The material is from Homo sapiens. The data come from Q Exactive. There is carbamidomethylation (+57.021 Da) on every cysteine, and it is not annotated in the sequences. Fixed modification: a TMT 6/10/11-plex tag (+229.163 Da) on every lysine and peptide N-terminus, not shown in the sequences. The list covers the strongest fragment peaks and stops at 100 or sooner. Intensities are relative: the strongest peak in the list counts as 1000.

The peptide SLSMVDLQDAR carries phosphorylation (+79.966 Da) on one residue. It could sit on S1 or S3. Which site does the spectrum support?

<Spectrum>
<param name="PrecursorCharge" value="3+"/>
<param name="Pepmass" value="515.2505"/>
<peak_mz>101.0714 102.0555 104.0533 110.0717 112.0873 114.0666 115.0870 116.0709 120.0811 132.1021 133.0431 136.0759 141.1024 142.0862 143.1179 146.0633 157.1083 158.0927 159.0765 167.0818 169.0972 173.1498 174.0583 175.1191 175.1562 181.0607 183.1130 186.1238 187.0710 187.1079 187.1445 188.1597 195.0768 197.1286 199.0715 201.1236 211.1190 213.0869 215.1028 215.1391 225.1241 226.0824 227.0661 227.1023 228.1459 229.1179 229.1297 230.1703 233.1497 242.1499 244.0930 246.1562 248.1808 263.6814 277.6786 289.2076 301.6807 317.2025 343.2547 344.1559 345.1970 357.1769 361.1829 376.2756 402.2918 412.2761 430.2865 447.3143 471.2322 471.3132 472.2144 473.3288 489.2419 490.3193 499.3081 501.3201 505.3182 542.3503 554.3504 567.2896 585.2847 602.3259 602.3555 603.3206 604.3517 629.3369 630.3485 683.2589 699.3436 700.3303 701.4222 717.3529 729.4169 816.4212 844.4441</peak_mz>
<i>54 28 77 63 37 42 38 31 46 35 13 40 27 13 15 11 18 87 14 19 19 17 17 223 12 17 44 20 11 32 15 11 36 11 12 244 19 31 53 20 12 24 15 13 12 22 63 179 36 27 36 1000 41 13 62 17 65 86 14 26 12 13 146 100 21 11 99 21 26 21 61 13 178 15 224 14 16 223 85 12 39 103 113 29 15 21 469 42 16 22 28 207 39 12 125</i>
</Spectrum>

With the modification at S3, the peptide reads SLS(ph)MVDLQDAR. The ions b1 at 317.2025 and b2 at 430.2865 fit S3 and not S1.

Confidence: high, 99%
Assignments: 246.1562 -> y2 | 630.3485 -> b4-H3PO4 | 201.1236 -> internal DL-CO | 499.3081 -> b3-H3PO4 | 175.1191 -> y1 | 717.3529 -> y6 | 230.1703 -> whole tag | 489.2419 -> y4 | 361.1829 -> y3 | 844.4441 -> b6-H3PO4 | 602.3259 -> y5 | 430.2865 -> b2 | 158.0927 -> y1-NH3 | 317.2025 -> b1 | 104.0533 -> M immonium | 229.1297 -> y2-NH3 | 472.2144 -> y4-NH3 | 101.0714 -> Q immonium | 215.1028 -> internal VD | 729.4169 -> b5-H3PO4 | 112.0873 -> R-NH3 immonium | 244.0930 -> internal QD | 187.1079 -> internal VD-CO | 603.3206 -> y5 iso1 | 242.1499 -> internal LQ | 471.2322 -> y4-H2O | 344.1559 -> y3-NH3 | 700.3303 -> y6-NH3 | 229.1179 -> internal DL | 402.2918 -> a2 | 157.1083 -> y1-H2O | 289.2076 -> a1 | 699.3436 -> y6-H2O | 159.0765 -> internal DA-CO | 357.1769 -> internal DLQ | 816.4212 -> y7 | 228.1459 -> y2-H2O | 412.2761 -> b2-H2O | 187.0710 -> internal DA